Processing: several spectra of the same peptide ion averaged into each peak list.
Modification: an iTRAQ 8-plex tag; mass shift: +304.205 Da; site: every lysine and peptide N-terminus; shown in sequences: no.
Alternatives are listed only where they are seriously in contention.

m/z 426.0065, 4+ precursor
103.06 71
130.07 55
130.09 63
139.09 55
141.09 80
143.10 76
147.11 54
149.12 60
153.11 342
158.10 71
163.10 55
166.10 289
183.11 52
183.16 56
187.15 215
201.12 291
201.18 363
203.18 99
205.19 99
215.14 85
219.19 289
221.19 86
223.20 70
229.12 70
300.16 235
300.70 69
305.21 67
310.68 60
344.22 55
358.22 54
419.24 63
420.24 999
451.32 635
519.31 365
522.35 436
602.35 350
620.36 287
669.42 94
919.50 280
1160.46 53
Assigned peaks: 451.32 -> y1, 522.35 -> y2, 669.42 -> y3, 420.24 -> b1, 519.31 -> b2, 620.36 -> b3, 919.50 -> b6, 602.35 -> b3-H2O, 183.11 -> internal VT-H2O, 187.15 -> internal TI-CO, 201.12 -> internal VT, 215.14 -> internal TI, 229.12 -> internal DL, 300.16 -> internal IAD, 305.21 -> tag ion
Putative peptide: DVTIADLFAK
Confidence: 0.99
Competing matches: n/a
PTMs: only the fixed ones
Theoretical neutral mass: 1699.9970 Da
Matched intensity: 62%
Bond coverage: 7 of 9
Order not fixed by the main ion series: I4-D6

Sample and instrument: Sample source (organism): Escherichia coli. The method of fragmentation was HCD.